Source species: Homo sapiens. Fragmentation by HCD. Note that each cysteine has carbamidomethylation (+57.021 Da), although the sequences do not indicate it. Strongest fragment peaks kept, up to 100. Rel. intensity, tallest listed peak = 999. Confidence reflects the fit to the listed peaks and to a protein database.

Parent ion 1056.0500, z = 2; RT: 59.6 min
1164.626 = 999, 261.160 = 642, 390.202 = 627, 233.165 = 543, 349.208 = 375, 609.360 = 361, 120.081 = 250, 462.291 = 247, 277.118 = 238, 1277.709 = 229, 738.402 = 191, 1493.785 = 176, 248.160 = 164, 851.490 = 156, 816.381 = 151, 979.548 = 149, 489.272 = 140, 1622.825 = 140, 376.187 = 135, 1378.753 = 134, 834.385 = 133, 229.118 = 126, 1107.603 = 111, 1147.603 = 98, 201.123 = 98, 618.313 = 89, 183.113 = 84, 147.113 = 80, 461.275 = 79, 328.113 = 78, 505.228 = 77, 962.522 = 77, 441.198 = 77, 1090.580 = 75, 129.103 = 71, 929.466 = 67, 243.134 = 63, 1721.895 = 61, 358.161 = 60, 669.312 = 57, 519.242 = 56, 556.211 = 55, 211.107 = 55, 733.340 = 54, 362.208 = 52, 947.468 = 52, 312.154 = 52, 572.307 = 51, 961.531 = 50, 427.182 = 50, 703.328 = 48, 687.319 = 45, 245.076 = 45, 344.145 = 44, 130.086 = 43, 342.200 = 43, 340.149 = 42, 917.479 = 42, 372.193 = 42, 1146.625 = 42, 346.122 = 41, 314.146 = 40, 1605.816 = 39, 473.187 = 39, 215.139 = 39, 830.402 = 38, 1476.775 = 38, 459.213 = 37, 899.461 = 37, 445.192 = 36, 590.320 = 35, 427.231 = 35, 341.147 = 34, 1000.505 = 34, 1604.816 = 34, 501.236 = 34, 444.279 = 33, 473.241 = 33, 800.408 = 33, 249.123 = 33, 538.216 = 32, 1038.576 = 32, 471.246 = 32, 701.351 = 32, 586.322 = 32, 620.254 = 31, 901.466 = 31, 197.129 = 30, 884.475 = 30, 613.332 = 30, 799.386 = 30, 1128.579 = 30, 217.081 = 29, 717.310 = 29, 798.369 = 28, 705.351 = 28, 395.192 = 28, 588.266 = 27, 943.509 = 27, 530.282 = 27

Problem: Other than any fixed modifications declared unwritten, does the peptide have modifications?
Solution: No modification to report.

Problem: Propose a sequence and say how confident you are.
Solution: LFEVEDTIGQQLEFLTTK
Probability correct: 99%
Alternatives: none

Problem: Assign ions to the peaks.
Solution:
ion	m/z
y10	1164.626
b2	261.160
b3	390.202
a2	233.165
y3	349.208
y5	609.360
immonium F	120.081
y4	462.291
int FE	277.118
y11	1277.709
y6	738.402
y13	1493.785
y2	248.160
y7	851.490
b7-H2O	816.381
y8	979.548
b4	489.272
y14	1622.825
int FEV	376.187
y12	1378.753
b7	834.385
int EV	229.118
y9	1107.603
y10-NH3	1147.603
int EV-CO	201.123
b5	618.313
y1	147.113
a4	461.275
int EDT-H2O	328.113
int FEVE	505.228
y8-NH3	962.522
y9-NH3	1090.580
y1-H2O	129.103
b8-H2O	929.466
int LE	243.134
y15	1721.895
int EVE	358.161
int EV-H2O	211.107
b6	733.340
a3	362.208
b8	947.468
y8-H2O	961.531
int ED	245.076
int VED	344.145
y1-NH3	130.086
int EVE-H2O	340.149
b3-H2O	372.193
y10-H2O	1146.625
int EDT	346.122
int GQQ	314.146
y14-H2O isotope	1605.816
int EVED	473.187
int TI	215.139
int VEDT	445.192
a5	590.320
int IGQQ	427.231
y14-H2O	1604.816
y4-H2O	444.279
int FE-CO	249.123
int TI-H2O	197.129
int DT	217.081

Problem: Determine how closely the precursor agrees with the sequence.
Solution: The error is +1.0 ppm, given a calculated m/z of 1056.0490.

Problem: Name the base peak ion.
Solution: It is y10 at m/z 1164.626: the last 10 residues (GQQLEFLTTK), charge 1+.

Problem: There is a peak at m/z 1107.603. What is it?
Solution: The signal at m/z 1107.603 corresponds to y9, namely the last 9 residues (QQLEFLTTK), charge 1+.

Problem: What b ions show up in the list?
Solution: b2, b3, b4, b5, b6, b7 and b8.